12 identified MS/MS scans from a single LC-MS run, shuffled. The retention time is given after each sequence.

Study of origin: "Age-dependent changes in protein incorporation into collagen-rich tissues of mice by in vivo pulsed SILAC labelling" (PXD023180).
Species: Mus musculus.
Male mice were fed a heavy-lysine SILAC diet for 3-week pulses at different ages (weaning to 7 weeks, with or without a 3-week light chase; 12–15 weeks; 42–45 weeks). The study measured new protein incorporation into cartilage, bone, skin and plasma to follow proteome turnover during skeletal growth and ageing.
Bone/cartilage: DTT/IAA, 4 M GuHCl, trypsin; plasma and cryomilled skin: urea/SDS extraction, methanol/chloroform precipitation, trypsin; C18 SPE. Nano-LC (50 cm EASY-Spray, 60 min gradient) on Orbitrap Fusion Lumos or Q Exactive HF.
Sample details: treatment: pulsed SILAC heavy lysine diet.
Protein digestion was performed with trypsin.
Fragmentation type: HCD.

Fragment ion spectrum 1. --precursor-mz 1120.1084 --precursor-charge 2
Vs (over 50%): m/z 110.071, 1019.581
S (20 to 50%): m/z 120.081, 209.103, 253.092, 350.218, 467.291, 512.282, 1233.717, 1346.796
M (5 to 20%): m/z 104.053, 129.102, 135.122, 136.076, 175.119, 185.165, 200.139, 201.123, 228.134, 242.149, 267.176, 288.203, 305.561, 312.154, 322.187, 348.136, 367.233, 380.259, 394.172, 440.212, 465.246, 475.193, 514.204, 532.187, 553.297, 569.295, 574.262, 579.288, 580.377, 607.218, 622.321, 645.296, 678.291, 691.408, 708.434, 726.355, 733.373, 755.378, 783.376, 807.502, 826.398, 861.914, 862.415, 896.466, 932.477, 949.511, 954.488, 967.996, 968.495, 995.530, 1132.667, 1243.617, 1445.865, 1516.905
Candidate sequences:
1) MSFSNGVAVLTIPDVQISLGGK(+6)	firm
Peak assignments:
- y10, 1019.581
- y13, 1346.796
- y5, 467.291
- imm(F), 120.081
- y12, 1233.717
- y11, 1132.667
- PDVQ internal, 440.212
- PDVQI internal, 553.297
- GVA internal, 228.134
- y15, 1516.905
- y6, 580.377
- y8, 807.502
- b6-17, 607.218
- y3, 267.176
- b3-18, 348.136
- y1-18, 135.122
- y7, 708.434
- y14, 1445.865
- PDV internal, 312.154
- imm(M), 104.053
- y4, 380.259
- y7-17, 691.408
Elution time: 69.8 minutes

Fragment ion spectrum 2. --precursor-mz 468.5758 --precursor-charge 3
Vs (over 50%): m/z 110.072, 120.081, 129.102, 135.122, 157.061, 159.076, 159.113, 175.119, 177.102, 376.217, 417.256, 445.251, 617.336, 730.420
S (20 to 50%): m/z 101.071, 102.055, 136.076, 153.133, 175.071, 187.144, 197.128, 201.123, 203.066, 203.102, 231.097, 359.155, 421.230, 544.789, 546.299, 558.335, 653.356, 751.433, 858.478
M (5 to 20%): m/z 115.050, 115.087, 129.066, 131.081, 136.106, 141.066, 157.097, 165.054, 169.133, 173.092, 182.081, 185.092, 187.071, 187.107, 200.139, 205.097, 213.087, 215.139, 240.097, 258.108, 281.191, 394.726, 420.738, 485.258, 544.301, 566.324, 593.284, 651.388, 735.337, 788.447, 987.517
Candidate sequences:
1) SDLTEQIAEGGKR	firm
Peak assignments:
- y6, 617.336
- y1, 175.119
- y7, 730.420
- y4, 417.256
- b2, 203.066
- y5, 546.299
- a2, 175.071
- imm(E), 102.055
- imm(Q), 101.071
- TEQ internal, 359.155
- y8, 858.478
- y10^2+, 544.789
- y8-17^2+, 421.230
- y8-18^2+, 420.738
- AEG-18 internal, 240.097
- AEG internal, 258.108
- y9-18^2+, 485.258
- y9, 987.517
Elution time: 31.9 minutes

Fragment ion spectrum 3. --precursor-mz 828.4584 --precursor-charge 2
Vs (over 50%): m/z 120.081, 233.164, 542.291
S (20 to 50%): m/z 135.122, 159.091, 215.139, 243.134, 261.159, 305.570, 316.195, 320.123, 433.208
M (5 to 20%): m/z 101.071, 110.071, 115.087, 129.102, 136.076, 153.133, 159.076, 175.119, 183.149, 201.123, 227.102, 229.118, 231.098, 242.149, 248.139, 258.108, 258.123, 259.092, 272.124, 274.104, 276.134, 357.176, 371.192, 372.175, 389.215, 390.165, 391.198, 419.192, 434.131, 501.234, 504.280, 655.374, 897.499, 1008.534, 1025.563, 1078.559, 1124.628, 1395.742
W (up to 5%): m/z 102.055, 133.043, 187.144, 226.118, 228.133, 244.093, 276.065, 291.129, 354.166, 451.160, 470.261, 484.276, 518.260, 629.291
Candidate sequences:
1) LFGDVVQELLPEYK(+6)	good
Peak assignments:
- y4, 542.291
- imm(F), 120.081
- a2, 233.164
- y2, 316.195
- y1-18, 135.122
- EL-28 internal, 215.139
- b2, 261.159
- FGD internal, 320.123
- b4, 433.208
- EL internal, 243.134
- PE internal, 227.102
- y9, 1124.628
- imm(Y), 136.076
- y8, 1025.563
- imm(Q), 101.071
- y1, 153.133
- QEL internal, 371.192
- y7, 897.499
- GDV internal, 272.124
- PEY internal, 390.165
- y5, 655.374
- y8-18^2+, 504.280
- VQE internal, 357.176
- FGDV internal, 419.192
- QE internal, 258.108
- y12, 1395.742
- y8-17, 1008.534
- VQ internal, 228.133
- VQEL internal, 470.261
- QELL internal, 484.276
- imm(E), 102.055
Elution time: 67.4 minutes

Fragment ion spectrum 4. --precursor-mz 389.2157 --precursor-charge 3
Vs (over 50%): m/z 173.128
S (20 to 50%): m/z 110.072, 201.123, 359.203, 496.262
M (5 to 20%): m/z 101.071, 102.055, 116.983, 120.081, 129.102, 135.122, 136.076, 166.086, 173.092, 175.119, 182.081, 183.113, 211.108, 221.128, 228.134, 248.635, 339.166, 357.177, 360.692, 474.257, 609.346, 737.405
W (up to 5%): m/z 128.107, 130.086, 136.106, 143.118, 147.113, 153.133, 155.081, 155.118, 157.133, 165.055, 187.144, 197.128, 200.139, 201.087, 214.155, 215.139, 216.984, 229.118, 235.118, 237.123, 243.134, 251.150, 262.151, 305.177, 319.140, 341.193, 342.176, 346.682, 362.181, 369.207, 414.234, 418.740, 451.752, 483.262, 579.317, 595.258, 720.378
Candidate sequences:
1) SLEVQIHPSR	firm
Peak assignments:
- a2, 173.128
- y3, 359.203
- b2, 201.123
- y4, 496.262
- imm(H), 110.072
- y5, 609.346
- y1, 175.119
- b2-18, 183.113
- EVQ-18 internal, 339.166
- y6, 737.405
- imm(Q), 101.071
- EVQ internal, 357.177
- VQ internal, 228.134
- EV-18 internal, 211.108
- y6-17^2+, 360.692
- y4^2+, 248.635
- imm(E), 102.055
- y8-18^2+, 474.257
- y7^2+, 418.740
- LE-28 internal, 215.139
- LE internal, 243.134
- VQ-28 internal, 200.139
- IH internal, 251.150
- y8^2+, 483.262
- EV internal, 229.118
- y6-17, 720.378
- y5^2+, 305.177
- y3-17, 342.176
- y2, 262.151
- y6^2+, 369.207
- y3-18, 341.193
- HP internal, 235.118
Elution time: 30.9 minutes

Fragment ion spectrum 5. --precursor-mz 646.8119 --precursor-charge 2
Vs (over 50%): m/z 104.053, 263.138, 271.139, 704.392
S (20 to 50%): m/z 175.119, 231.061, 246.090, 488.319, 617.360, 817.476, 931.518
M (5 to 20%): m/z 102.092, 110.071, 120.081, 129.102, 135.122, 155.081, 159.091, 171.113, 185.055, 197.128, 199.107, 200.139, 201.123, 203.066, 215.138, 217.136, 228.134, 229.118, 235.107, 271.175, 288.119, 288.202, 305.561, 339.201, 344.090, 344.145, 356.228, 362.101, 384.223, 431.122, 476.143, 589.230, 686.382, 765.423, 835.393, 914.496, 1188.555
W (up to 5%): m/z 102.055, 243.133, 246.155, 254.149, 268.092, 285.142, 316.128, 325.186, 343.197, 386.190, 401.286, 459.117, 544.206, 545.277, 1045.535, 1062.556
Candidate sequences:
1) DDMNLSESLLR	firm
Peak assignments:
- y6, 704.392
- imm(M), 104.053
- y7, 817.476
- y8, 931.518
- b2, 231.061
- y5, 617.360
- y1, 175.119
- y4, 488.319
- MN internal, 246.090
- LS internal, 201.123
- y8-17, 914.496
- a2, 203.066
- NL-28 internal, 200.139
- NL internal, 228.134
- b3, 362.101
- y2, 288.202
- b4, 476.143
- y2-17, 271.175
- b5, 589.230
- b3-18, 344.090
- y6-18, 686.382
- imm(E), 102.055
- y3, 401.286
- y9-17, 1045.535
- y9, 1062.556
- b4-17, 459.117
Elution time: 54.1 minutes

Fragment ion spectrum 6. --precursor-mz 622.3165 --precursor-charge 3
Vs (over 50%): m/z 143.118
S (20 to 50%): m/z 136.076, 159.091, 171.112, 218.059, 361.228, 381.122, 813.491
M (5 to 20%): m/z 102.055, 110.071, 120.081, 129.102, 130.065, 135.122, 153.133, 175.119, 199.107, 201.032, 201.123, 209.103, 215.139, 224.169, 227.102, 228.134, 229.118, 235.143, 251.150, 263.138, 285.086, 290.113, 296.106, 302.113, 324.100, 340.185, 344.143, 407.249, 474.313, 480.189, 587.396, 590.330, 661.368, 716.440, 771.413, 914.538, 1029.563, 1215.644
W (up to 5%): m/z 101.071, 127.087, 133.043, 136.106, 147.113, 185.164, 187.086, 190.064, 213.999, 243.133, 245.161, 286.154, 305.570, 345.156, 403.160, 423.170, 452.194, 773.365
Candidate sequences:
1) GIGC(cam)YVWDTPEILHAK(+6)	firm
Peak assignments:
- a2, 143.118
- GC(cam) internal, 218.059
- y7, 813.491
- imm(Y), 136.076
- imm(W), 159.091
- GC(cam)Y internal, 381.122
- b2, 171.112
- y3, 361.228
- y1-18, 135.122
- y7^2+, 407.249
- imm(H), 110.071
- y10, 1215.644
- YV-28 internal, 235.143
- y9, 1029.563
- y8, 914.538
- y4, 474.313
- y5, 587.396
- PE internal, 227.102
- y1, 153.133
- y6, 716.440
- HA internal, 209.103
- WD internal, 302.113
- LH internal, 251.150
- y2, 224.169
- imm(E), 102.055
- PEILHA internal, 661.368
- C(cam)Y-28 internal, 296.106
- PEI internal, 340.185
- b3, 228.134
- TP internal, 199.107
- C(cam)Y internal, 324.100
- GC(cam)YV internal, 480.189
- PEILH internal, 590.330
- YV internal, 263.138
- EI-28 internal, 215.139
- EI internal, 243.133
- y1-17, 136.106
- imm(C(cam)), 133.043
- VW internal, 286.154
- WDT internal, 403.160
- GC(cam)-28 internal, 190.064
- C(cam)YV internal, 423.170
Elution time: 51.8 minutes

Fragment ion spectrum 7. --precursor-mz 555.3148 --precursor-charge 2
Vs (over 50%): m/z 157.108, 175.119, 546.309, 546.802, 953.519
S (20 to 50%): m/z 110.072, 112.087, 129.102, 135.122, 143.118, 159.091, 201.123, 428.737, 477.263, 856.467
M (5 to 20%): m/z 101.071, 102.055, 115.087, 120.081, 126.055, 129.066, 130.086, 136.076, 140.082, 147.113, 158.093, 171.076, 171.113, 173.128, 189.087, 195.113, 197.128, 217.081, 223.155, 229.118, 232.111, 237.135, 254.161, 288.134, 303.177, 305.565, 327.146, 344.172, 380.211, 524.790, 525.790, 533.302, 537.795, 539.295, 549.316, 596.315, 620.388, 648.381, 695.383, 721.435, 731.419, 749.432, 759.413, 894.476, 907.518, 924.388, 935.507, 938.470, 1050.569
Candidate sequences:
1) RPPPTVTWR	firm
Peak assignments:
- prec-17^2+, 546.802
- y1-18, 157.108
- y8, 953.519
- prec-18^2+, 546.309
- y1, 175.119
- TV internal, 201.123
- y7^2+, 428.737
- y7, 856.467
- imm(R-17), 112.087
- y8^2+, 477.263
- imm(W), 159.091
- y6, 759.413
- a8, 907.518
- b6, 648.381
- b7, 749.432
- b8, 935.507
- y2-17, 344.172
- y1-17, 158.093
- b2, 254.161
- b2-17, 237.135
- TV-28 internal, 173.128
- y6^2+, 380.211
- b7-18, 731.419
- a6, 620.388
- PP internal, 195.113
- b5, 549.316
- TW internal, 288.134
- a7, 721.435
Elution time: 30.0 minutes

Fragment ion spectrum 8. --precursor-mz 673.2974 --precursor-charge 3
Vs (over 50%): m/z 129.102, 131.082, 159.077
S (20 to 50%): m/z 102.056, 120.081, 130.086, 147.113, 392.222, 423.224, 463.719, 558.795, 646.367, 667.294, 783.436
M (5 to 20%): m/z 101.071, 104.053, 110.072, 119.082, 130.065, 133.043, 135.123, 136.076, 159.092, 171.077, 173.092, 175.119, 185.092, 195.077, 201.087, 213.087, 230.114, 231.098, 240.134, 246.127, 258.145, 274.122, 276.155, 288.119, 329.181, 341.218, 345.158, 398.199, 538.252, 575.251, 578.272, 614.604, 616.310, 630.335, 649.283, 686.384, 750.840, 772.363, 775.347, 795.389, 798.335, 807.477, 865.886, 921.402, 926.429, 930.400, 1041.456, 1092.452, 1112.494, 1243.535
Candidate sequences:
1) SAETEKEMAN(deam)MKEDFEK	firm
Peak assignments:
- y1-18, 129.102
- a2, 131.082
- b2, 159.077
- y1, 147.113
- y7^2+, 463.719
- y5, 667.294
- y1-17, 130.086
- imm(E), 102.056
- imm(F), 120.081
- y3, 423.224
- y6, 795.389
- imm(M), 104.053
- y2-18, 258.145
- y14^2+, 865.886
- b3, 288.119
- b7, 775.347
- y15^2+, 930.400
- y12^2+, 750.840
- y7, 926.429
- b10, 1092.452
- y4, 538.252
- ET-18 internal, 213.087
- y5-18, 649.283
- y8, 1041.456
- y10, 1243.535
- y6^2+, 398.199
- y9, 1112.494
- ET internal, 231.098
- AE internal, 201.087
- y15-18^2+, 921.402
- y2, 276.155
- b14^2+, 798.335
- AE-28 internal, 173.092
Elution time: 35.8 minutes

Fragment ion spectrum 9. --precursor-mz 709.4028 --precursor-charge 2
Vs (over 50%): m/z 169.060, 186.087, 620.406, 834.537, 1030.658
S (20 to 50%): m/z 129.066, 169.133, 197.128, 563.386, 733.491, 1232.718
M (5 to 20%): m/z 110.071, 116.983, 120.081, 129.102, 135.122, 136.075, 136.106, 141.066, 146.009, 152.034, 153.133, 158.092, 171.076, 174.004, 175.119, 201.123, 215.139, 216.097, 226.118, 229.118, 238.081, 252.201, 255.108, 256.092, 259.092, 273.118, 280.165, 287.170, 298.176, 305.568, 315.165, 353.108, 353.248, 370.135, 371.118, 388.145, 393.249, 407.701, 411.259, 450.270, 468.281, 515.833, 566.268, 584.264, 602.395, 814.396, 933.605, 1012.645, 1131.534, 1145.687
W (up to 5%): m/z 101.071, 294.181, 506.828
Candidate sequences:
1) GQSDPVTIGPLTVK(+6)	firm
Peak assignments:
- b2, 186.087
- y10, 1030.658
- y6, 620.406
- y8, 834.537
- b2-17, 169.060
- PV-28 internal, 169.133
- y7, 733.491
- y5, 563.386
- y12, 1232.718
- PV internal, 197.128
- y10^2+, 515.833
- b4-17, 371.118
- y3, 353.248
- b4, 388.145
- y9, 933.605
- PVT internal, 298.176
- y1-18, 135.122
- y1, 153.133
- b4-18, 370.135
- y11, 1145.687
- b3, 273.118
- PVT-18 internal, 280.165
- b3-17, 256.092
- VT internal, 201.123
- y2, 252.201
- PVTIG internal, 468.281
- y1-17, 136.106
- b6, 584.264
- a2, 158.092
- QS internal, 216.097
- PVTI internal, 411.259
- y10-18, 1012.645
- y6-18, 602.395
- TI internal, 215.139
- b3-18, 255.108
- y10-18^2+, 506.828
- imm(Q), 101.071
Elution time: 47.3 minutes

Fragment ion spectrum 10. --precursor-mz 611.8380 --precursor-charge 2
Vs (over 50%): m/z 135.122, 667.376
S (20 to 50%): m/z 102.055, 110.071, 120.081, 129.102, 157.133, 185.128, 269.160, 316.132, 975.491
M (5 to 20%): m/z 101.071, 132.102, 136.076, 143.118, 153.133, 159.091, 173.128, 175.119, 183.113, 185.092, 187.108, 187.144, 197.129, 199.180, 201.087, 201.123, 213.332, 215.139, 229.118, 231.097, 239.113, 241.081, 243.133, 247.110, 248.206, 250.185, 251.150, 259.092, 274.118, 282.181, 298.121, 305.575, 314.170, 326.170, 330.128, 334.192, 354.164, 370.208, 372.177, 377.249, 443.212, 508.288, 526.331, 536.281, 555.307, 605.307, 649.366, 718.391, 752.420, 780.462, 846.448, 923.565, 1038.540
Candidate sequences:
1) LAEELPSLTHL	firm
Peak assignments:
- y6, 667.376
- b2, 185.128
- a2, 157.133
- y2, 269.160
- imm(H), 110.071
- imm(E), 102.055
- AEE internal, 330.128
- b3, 314.170
- y3, 370.208
- b4, 443.212
- PSLTH internal, 536.281
- y7, 780.462
- y6^2+, 334.192
- y6-18, 649.366
- y2-18, 251.150
- EEL internal, 372.177
- y1, 132.102
- EEL-18 internal, 354.164
- y9, 1038.540
Elution time: 53.7 minutes

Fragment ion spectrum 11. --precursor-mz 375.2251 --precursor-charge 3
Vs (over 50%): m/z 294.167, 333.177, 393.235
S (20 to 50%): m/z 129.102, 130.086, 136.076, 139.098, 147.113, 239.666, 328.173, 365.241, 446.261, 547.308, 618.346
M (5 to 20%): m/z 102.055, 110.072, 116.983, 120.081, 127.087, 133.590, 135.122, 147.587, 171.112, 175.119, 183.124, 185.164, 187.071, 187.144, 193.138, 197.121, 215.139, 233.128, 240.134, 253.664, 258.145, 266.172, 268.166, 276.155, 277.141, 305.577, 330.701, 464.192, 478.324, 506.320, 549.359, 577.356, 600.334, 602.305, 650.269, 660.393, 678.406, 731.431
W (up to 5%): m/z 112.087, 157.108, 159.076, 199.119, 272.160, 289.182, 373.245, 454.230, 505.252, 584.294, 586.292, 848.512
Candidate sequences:
1) RHVLATLGEK	firm
Peak assignments:
- b3, 393.235
- b2, 294.167
- y3, 333.177
- y6, 618.346
- y1-18, 129.102
- y1, 147.113
- a3, 365.241
- y1-17, 130.086
- y5, 547.308
- y4, 446.261
- b2^2+, 147.587
- b3^2+, 197.121
- b4^2+, 253.664
- b5, 577.356
- imm(H), 110.072
- TL-28 internal, 187.144
- y2-18, 258.145
- b4, 506.320
- imm(E), 102.055
- y2, 276.155
- y7, 731.431
- y6-18, 600.334
- TL internal, 215.139
- b2-17, 277.141
- a2, 266.172
- b6, 678.406
- b6-18^2+, 330.701
- b6-18, 660.393
- a4, 478.324
- GE internal, 187.071
- a5, 549.359
- LG internal, 171.112
- b5^2+, 289.182
- imm(R-17), 112.087
- TLG internal, 272.160
- GE-28 internal, 159.076
- b8, 848.512
Elution time: 25.8 minutes

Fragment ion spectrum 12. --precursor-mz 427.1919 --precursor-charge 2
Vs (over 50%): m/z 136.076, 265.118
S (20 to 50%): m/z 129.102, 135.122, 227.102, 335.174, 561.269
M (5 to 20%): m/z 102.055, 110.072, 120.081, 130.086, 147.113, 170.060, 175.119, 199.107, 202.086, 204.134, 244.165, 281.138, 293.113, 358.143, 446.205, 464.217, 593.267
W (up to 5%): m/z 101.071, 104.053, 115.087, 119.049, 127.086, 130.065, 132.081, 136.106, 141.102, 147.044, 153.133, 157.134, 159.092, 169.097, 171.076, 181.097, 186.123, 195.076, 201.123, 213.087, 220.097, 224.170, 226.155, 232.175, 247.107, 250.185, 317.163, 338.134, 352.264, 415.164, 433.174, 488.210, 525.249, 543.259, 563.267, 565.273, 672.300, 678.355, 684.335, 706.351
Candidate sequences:
1) YEPEMGK	firm
Peak assignments:
- imm(Y), 136.076
- a2, 265.118
- y5, 561.269
- y3, 335.174
- y1-18, 129.102
- EP internal, 227.102
- y1, 147.113
- b2, 293.113
- y5^2+, 281.138
- y2, 204.134
- y1-17, 130.086
- imm(E), 102.055
- y4, 464.217
- PEM internal, 358.143
- EP-28 internal, 199.107
- y4-18, 446.205
- imm(M), 104.053
- y2-18, 186.123
- y6-18, 672.300
- y5-18, 543.259
- PEMG internal, 415.164
- y3-18, 317.163
Elution time: 26.1 minutes